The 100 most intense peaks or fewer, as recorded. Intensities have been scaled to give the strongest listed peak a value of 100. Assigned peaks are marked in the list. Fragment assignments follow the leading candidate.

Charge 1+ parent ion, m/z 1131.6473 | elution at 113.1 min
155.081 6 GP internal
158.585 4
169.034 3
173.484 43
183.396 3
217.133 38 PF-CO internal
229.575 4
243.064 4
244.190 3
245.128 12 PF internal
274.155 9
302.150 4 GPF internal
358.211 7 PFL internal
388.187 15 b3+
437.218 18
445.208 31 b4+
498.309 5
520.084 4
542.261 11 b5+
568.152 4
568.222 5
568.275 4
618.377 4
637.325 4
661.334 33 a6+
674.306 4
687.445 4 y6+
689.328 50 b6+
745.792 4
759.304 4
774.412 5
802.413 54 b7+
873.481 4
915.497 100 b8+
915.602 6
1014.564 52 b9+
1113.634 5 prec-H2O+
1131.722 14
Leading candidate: (-17.03)-QLYGPFLLVV (50%); (-17.03)-QLYGPFLIVV (50%)

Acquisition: Sample source (organism): Homo sapiens. Sample conditions: run type: fraction series; strain: SK-N-MC expressing HLA-A*02:01; material: cells; health: Ewing sarcoma; treatment: interferon gamma; dose: 100 IU/mL; time: 24 h; extract: HLA class I peptides (bb7.2 immunoprecipitation); fraction: 1. Proteolytic digestion was not part of the sample preparation. Instrument used: Orbitrap Fusion. Fragmentation used: HCD.